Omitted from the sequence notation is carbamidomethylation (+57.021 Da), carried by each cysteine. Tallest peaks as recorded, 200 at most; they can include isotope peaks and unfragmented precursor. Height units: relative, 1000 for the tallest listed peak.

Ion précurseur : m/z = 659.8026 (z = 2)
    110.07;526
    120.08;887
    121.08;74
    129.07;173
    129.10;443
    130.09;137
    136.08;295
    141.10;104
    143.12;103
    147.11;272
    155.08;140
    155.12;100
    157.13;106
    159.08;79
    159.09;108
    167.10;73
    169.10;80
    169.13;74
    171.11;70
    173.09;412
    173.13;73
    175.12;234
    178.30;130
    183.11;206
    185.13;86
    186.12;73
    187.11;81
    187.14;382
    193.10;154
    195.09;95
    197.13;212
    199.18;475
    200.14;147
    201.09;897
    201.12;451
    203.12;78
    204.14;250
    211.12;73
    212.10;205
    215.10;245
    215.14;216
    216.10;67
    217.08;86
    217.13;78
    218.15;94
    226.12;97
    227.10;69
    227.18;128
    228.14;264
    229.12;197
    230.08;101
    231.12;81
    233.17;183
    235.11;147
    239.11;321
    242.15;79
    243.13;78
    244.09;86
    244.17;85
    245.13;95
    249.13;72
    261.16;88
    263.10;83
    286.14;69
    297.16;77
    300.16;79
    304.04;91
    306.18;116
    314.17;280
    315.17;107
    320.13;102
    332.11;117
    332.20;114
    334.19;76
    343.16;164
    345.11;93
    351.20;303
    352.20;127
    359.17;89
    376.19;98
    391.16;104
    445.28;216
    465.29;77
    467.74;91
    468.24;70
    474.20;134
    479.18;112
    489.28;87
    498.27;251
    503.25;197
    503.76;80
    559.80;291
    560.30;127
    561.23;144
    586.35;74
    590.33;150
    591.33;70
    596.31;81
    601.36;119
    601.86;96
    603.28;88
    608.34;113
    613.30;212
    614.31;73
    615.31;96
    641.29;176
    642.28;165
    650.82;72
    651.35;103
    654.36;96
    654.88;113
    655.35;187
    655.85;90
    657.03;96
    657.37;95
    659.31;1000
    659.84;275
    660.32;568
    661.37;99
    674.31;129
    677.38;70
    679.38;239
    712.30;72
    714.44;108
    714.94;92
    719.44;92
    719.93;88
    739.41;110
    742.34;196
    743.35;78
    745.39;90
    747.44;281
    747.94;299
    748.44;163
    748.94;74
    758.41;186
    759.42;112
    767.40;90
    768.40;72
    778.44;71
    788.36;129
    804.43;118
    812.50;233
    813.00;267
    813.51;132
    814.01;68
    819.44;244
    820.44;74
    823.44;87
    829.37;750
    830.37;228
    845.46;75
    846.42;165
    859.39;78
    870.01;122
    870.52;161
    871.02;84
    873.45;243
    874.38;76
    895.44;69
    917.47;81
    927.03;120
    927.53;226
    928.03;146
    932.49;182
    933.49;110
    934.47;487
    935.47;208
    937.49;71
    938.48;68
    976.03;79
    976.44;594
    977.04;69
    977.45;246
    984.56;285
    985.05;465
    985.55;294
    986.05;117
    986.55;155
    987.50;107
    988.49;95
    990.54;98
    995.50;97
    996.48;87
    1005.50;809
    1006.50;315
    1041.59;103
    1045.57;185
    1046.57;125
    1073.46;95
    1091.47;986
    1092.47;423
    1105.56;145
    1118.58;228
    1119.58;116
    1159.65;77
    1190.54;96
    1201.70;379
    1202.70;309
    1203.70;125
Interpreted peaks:
120.08  Imm-F
121.08  Imm-F iso1
129.07  b2
129.10  y1-H2O
130.09  y1-NH3
147.11  y1
186.12  y2-H2O
187.11  y2-NH3
200.14  a3
204.14  y2
228.14  b3
286.14  internal-AVD
315.17  a4
332.11  internal-SQ[Deamidated]D
343.16  b4
351.20  y3
479.18  internal-DFSQ[Deamidated]
498.27  y4
613.30  y5
742.34  y6
743.35  y6 iso1
829.37  y7
976.44  y8
977.45  y8 iso1
1073.46  y9-H2O
1091.47  y9
1092.47  y9 iso1
1190.54  y10
Best hit: GAVDFSQ[Deamidated]DFFGK
How sure: 99%
Modified residues: deamidation on Q7 | Mass error: +2.2 ppm | Backbone bonds with an ion: 10 of 11

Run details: The digestion used trypsin. The mass spectrometer used was Orbitrap Fusion Lumos, with HCD as the fragmentation method.